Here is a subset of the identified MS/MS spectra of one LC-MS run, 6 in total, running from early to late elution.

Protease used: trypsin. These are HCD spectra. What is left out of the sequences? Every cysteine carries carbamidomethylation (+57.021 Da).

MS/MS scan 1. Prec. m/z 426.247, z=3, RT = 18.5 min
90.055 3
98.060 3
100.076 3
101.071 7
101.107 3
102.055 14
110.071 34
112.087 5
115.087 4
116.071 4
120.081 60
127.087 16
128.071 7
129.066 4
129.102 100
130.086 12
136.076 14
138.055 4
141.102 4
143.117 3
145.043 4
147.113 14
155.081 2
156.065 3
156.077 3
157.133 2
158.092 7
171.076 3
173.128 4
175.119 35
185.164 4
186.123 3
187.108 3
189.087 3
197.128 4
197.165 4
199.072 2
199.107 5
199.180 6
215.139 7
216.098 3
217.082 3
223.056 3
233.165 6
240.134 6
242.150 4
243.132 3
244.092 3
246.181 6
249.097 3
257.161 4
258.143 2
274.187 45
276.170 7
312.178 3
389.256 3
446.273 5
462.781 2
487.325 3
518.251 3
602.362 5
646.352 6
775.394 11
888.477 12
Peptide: IFKIEKEDVR [confident]
Explained peaks:
imm(K)	101.107
imm(E)	102.055
imm(R-NH3)	112.087
imm(F)	120.081
y1-NH3	158.092
y1	175.119
b3-H2O++	186.123
a2	233.165
y2-NH3	257.161
y2	274.187
b3	389.256
y4	518.251
y5	646.352
y6	775.394
y7	888.477

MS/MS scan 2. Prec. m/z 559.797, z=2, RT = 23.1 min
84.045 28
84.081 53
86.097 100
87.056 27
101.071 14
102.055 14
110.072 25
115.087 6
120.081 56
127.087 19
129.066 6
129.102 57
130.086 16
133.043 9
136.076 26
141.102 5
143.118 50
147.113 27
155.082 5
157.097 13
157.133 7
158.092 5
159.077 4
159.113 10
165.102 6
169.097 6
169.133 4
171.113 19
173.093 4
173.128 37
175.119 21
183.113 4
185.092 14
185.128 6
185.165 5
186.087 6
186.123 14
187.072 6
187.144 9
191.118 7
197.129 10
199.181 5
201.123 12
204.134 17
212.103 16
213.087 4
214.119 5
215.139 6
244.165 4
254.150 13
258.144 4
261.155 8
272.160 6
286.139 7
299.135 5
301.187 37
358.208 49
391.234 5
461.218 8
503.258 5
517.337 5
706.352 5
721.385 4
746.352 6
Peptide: SPNVSYLPGGK [confident]
Explained peaks:
imm(K-NH3)	84.081
imm(L/I)	86.097
imm(N)	87.056
y1-H2O	129.102
y1-NH3	130.086
imm(Y)	136.076
y1	147.113
a2	157.097
b2	185.092
y2-H2O	186.123
y2	204.134
internal-PGG	212.103
y3	261.155
b3	299.135
y4	358.208
y7	721.385

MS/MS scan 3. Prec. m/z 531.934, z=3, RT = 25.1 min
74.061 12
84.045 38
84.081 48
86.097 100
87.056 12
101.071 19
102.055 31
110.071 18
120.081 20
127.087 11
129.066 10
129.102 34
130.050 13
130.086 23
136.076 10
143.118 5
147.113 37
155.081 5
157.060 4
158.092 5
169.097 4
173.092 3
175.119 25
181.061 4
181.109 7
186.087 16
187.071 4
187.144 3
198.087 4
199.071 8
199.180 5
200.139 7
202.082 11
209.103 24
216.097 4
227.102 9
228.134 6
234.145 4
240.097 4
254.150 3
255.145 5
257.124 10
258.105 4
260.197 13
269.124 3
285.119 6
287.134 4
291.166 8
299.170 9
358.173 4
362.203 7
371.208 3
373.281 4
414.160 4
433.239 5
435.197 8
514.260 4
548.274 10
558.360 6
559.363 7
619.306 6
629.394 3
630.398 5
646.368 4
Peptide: HAPEIEQGLADAAGSK [confident]
Explained peaks:
y1++	74.061
imm(E-H2O)	84.045
imm(K-NH3)	84.081
imm(L/I)	86.097
imm(Q)	101.071
imm(E)	102.055
imm(H)	110.071
y1-H2O	129.102
y1-NH3	130.086
y1	147.113
y4-NH3++	173.092
a2	181.109
internal-AGS-H2O	198.087
b2	209.103
internal-AGS	216.097
y2	234.145
internal-AAGS	287.134
y3	291.166
internal-QGL	299.170
y4	362.203
y5	433.239
b4	435.197
y7	619.306

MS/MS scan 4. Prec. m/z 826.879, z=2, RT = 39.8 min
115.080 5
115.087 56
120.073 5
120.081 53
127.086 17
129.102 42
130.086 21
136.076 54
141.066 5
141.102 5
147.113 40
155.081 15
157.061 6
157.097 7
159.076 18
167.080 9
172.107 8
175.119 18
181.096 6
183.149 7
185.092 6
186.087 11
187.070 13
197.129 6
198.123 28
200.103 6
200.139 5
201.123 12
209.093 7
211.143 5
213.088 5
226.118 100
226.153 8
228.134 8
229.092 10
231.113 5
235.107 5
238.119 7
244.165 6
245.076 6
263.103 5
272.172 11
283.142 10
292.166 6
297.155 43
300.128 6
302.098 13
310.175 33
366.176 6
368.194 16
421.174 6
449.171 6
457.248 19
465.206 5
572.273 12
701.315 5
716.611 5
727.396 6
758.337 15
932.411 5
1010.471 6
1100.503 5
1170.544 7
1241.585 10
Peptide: DAPQAANNLGEDFYK [confident]
Explained peaks:
imm(F)	120.081
y1-H2O	129.102
y1-NH3	130.086
imm(Y)	136.076
y1	147.113
a2	159.076
b2	187.070
y2-H2O	292.166
internal-APQ	297.155
internal-ANN	300.128
internal-GED	302.098
y2	310.175
internal-APQA	368.194
y3	457.248
b5-H2O	465.206
y4	572.273
y5	701.315
y6	758.337
y10	1170.544
y11	1241.585

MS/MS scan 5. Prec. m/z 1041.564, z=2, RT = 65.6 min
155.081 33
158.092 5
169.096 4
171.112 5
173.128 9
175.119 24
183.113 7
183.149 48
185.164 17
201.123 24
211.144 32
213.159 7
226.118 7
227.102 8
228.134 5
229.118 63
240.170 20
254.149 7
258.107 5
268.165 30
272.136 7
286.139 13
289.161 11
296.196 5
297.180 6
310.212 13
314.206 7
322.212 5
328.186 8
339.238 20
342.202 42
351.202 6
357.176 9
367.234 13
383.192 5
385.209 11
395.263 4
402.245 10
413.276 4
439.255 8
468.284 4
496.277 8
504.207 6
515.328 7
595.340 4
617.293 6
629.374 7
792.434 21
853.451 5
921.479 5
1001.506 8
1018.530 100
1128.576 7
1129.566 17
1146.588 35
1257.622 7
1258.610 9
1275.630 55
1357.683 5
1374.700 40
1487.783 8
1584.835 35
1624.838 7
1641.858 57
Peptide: LDLVGPIVEQPEYNLLNR [confident]
Explained peaks:
internal-GP	155.081
y1-NH3	158.092
y1	175.119
internal-PI-CO	183.149
internal-LV-CO	185.164
a2	201.123
internal-PI	211.144
internal-LV	213.159
internal-QP	226.118
internal-PE	227.102
internal-NL	228.134
b2	229.118
internal-VGP	254.149
internal-EQ	258.107
internal-GPI	268.165
y2-NH3	272.136
y2	289.161
internal-PIV	310.212
a3	314.206
internal-DLV	328.186
b3	342.202
internal-VEQ	357.176
internal-LVGP	367.234
internal-DLVG	385.209
y3	402.245
internal-PIVE	439.255
internal-PEYN	504.207
y4	515.328
b6	595.340
internal-PEYNL	617.293
y5	629.374
y6	792.434
y7	921.479
y8-NH3	1001.506
y8	1018.530
y9-H2O	1128.576
y9-NH3	1129.566
y9	1146.588
y10-H2O	1257.622
y10-NH3	1258.610
y10	1275.630
y11-NH3	1357.683
y11	1374.700
y12	1487.783
y13	1584.835
y14-NH3	1624.838
y14	1641.858

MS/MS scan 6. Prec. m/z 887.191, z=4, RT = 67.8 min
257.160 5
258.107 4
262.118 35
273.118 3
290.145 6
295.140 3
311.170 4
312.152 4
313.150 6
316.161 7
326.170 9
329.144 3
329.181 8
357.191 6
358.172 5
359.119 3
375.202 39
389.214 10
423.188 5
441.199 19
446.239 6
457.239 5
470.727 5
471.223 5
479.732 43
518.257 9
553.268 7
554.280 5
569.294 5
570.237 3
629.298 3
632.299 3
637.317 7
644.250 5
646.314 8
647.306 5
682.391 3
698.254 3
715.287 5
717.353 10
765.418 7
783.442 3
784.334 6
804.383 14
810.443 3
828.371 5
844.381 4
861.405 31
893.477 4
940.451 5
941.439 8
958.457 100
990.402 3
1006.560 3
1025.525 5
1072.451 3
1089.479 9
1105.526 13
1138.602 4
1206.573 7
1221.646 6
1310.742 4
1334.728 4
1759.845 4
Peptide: NFLAGEEDNVISQIQKPVEDLTFPGSAQEVDR [confident]
Explained peaks:
internal-QK	257.160
internal-QE	258.107
b2	262.118
y2-NH3	273.118
y2	290.145
internal-ISQ-H2O	311.170
internal-PGSA	313.150
internal-PVE	326.170
internal-DNV	329.144
internal-ISQ	329.181
b3-H2O	357.191
b3-NH3	358.172
internal-EDN	359.119
b3	375.202
y3	389.214
internal-PVED	441.199
b4	446.239
internal-SQIQ	457.239
y9-H2O++	470.727
y9-NH3++	471.223
y9++	479.732
y4	518.257
y10++	553.268
internal-PVEDL	554.280
b6	632.299
y5	646.314
y6	717.353
y7	804.383
y8-NH3	844.381
y8	861.405
y9-H2O	940.451
y9-NH3	941.439
y9	958.457
b10-NH3	1072.451
b10	1089.479
y10	1105.526
y11	1206.573
y16	1759.845